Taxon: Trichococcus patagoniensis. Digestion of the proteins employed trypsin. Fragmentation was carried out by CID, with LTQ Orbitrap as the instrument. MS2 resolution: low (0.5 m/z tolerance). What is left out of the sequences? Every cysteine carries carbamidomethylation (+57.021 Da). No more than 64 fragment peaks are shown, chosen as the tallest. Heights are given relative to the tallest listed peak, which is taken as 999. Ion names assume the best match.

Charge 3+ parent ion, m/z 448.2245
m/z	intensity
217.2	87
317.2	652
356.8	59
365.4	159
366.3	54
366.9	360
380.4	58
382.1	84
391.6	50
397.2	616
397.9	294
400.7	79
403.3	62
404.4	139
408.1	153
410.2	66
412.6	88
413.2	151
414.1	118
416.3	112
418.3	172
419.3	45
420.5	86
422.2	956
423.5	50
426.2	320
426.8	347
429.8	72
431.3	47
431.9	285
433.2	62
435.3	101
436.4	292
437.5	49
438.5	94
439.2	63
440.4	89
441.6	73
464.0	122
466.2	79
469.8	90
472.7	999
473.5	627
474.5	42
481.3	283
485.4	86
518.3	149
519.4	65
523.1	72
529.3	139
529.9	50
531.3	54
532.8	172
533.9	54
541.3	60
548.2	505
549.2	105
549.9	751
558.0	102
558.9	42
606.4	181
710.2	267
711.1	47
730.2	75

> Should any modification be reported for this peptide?
Modifications to report: none.

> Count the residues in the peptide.
A total of 11 residues.

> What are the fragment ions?
y3 = 418.3 | y5++ = 317.2 | y7++ = 431.9 | y9++ = 549.9 | y9+++ = 366.9 | y10++ = 606.4 | b3 = 382.1 | a2 = 217.2 | b4 or y8++ = 481.3 | y3 iso1 = 419.3

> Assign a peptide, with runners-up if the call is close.
MIHVNDSKNER - 98%

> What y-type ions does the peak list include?
y3, y5, y7, y9 and y10.